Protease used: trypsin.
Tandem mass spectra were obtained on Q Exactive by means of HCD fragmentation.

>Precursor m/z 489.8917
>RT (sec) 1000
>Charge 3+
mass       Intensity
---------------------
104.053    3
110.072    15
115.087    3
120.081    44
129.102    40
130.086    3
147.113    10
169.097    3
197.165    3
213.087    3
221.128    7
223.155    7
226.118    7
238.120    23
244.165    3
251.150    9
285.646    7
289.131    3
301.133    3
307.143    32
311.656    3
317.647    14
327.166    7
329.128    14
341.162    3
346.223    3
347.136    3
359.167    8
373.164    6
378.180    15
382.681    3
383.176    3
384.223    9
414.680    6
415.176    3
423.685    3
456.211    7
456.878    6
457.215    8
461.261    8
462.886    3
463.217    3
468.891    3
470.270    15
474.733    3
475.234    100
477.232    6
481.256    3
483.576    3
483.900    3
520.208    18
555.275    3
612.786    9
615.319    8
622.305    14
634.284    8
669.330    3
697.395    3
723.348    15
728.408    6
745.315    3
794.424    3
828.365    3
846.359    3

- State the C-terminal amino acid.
  Lysine, written K.

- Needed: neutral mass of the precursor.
  M = (m/z − 1.00728) × 3 = 1466.653 Da.

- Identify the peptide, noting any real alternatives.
  M(ox)EKDPQTFPAC(cam)K
ID confidence: high

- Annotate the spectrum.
  y4 (475.234) | imm(F) (120.081) | y1-18 (129.102) | y2 (307.143) | y4^2 (238.120) | b4 (520.208) | y6 (723.348) | y3 (378.180) | int(PAC(cam)) (329.128) | y5 (622.305) | y1 (147.113) | b4-64 (456.211) | int(PQ) (226.118) | int(PQT) (327.166) | b6^2 (373.164) | b7-18^2 (414.680) | y5^2 (311.656) | b7-18 (828.365) | b6 (745.315) | int(PA) (169.097) | b7 (846.359) | y1-17 (130.086) | b7-17^2 (415.176) | b7^2 (423.685) | b2-64 (213.087) | y8^2 (474.733) | y2-18 (289.131) | imm(M) (104.053)

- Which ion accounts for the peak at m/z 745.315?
  m/z 745.315 represents b6, namely the first 6 residues (MEKDPQ), charge 1+.